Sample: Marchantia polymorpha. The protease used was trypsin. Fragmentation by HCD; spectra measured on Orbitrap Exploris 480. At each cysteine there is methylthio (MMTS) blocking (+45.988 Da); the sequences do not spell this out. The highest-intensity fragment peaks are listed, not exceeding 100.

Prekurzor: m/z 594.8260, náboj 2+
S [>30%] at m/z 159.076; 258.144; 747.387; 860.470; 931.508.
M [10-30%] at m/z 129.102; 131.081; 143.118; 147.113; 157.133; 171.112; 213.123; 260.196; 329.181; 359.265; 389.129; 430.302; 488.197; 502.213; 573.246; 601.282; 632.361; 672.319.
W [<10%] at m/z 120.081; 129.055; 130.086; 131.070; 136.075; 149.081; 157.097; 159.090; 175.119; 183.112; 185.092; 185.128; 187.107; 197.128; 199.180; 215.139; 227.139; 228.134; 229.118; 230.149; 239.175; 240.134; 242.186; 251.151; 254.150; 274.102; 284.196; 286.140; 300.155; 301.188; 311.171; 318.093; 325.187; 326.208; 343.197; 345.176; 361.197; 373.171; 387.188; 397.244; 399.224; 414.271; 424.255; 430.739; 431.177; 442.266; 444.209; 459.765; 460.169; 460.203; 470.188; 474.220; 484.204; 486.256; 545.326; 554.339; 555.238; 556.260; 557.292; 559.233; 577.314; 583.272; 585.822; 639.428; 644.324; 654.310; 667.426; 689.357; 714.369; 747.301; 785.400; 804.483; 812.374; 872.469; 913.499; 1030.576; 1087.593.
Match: TGVALDSDAVLK (confidence 99%)
Modified residues: none
Monoisotopic mass: 1187.6398 Da
Intensity explained: 74%
Bond coverage: 11 of 11
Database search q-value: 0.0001
Fragment annotation: {"129.102": "y1-H2O+", "130.086": "y1-NH3+", "131.081": "a2+", "143.118": "internal VA-CO", "147.113": "y1+", "157.097": "internal GV", "157.133": "internal AL-CO", "159.076": "b2+", "171.112": "internal VA", "185.128": "internal AL", "228.134": "internal GVA", "229.118": "internal LD", "230.149": "a3+", "240.134": "b3-H2O+", "242.186": "y2-H2O+", "258.144": "b3+", "260.196": "y2+", "274.102": "internal SDA", "284.196": "internal VAL", "286.140": "internal DAV", "300.155": "internal ALD", "301.188": "a4+", "311.171": "b4-H2O+", "318.093": "internal DSD", "329.181": "b4+", "359.265": "y3+", "373.171": "internal SDAV", "387.188": "internal ALDS", "389.129": "internal DSDA", "399.224": "internal VALD", "414.271": "a5+", "424.255": "b5-H2O+", "430.302": "y4+", "430.739": "y8++", "431.177": "internal LDSD", "442.266": "b5+", "545.326": "y5+", "557.292": "b6+", "585.822": "p-H2O++", "632.361": "y6+", "644.324": "b7+", "747.387": "y7+", "812.374": "b9-H2O+", "860.470": "y8+", "913.499": "y9-H2O+", "931.508": "y9+", "1030.576": "y10+", "1087.593": "y11+"}